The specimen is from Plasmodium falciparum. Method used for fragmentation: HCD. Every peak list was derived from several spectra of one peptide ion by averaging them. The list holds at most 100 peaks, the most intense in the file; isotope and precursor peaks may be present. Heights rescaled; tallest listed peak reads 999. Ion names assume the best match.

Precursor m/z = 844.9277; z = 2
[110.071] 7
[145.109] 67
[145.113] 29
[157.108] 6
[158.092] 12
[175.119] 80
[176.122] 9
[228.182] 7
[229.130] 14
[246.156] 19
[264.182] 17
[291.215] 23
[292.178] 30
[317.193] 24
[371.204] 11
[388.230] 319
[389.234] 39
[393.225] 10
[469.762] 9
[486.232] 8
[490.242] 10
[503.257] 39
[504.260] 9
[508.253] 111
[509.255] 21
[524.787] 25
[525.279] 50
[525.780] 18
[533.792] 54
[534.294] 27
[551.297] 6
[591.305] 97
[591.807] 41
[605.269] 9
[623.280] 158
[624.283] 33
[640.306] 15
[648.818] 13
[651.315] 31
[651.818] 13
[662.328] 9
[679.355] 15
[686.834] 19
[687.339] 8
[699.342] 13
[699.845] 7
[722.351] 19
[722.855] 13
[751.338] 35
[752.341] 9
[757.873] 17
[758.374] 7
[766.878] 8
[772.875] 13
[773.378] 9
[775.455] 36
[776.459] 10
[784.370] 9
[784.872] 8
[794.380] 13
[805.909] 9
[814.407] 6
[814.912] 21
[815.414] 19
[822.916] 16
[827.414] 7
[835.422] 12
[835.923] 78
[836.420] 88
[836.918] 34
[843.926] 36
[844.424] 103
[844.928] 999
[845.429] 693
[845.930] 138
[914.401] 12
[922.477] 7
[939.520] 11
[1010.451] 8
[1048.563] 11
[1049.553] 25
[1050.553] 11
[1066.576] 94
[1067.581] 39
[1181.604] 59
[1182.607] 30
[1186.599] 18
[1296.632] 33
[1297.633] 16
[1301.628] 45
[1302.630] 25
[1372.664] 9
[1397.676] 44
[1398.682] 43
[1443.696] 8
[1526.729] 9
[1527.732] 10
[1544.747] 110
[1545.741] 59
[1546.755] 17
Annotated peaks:
844.93: precursor++
845.43: precursor++ M+1
388.23: y_4
623.28: b_4
845.93: precursor++ M+2
508.25: b_3
591.31: y_9++
1066.58: y_8
836.42: precursor-NH3++
175.12: y_1
835.92: precursor-H2O++
145.11: intact tag
1181.60: y_9
533.79: y_8++
525.28: y_8-NH3++
1301.63: b_8
1397.68: y_11
1398.68: y_11 M+1
591.81: y_9++ M+1
1067.58: y_8 M+1
503.26: y_5
389.23: y_4 M+1
775.46: y_6
751.34: b_5
836.92: precursor-NH3++ M+1
624.28: b_4 M+1
1296.63: y_10
651.32: b_8++
1182.61: y_9 M+1
292.18: b_1
534.29: y_8++ M+1
524.79: y_8-H2O++
1302.63: b_8 M+1
1049.55: y_8-NH3
317.19: y_3
509.26: b_3 M+1
722.35: b_10++
246.16: y_2
686.83: b_9++
525.78: y_8-NH3++ M+1
1186.60: b_7
264.18: a_1
757.87: b_11++
1297.63: y_10 M+1
640.31: y_10-NH3++
679.36: internal DQYK[iTRAQ4plex]
229.13: y_2-NH3
699.34: y_11++
648.82: y_10++
722.86: b_10++ M+1
651.82: b_8++ M+1
158.09: y_1-NH3
914.40: b_6
371.20: y_4-NH3
1050.55: y_8-NH3 M+1
1048.56: y_8-H2O
776.46: y_6 M+1
490.24: b_3-H2O
393.23: b_2
504.26: y_5 M+1
752.34: b_5 M+1
176.12: y_1 M+1
1372.66: b_9
469.76: y_7++
605.27: b_4-H2O
486.23: y_5-NH3
1443.70: b_10
687.34: b_9++ M+1
699.85: y_11++ M+1
758.37: b_11++ M+1
157.11: y_1-H2O
551.30: internal YK[iTRAQ4plex]D
Peptide call: [iTRAQ4plex]-FTDDQYK[iTRAQ4plex]DAAAR
Assignment confidence: 99%
Modifications: an iTRAQ 4-plex tag on the N-terminus and an iTRAQ 4-plex tag on K7 | Molecular formula: C68[13C]6H113N19[15N]2O24 | Calculated monoisotopic mass: 1687.8409 Da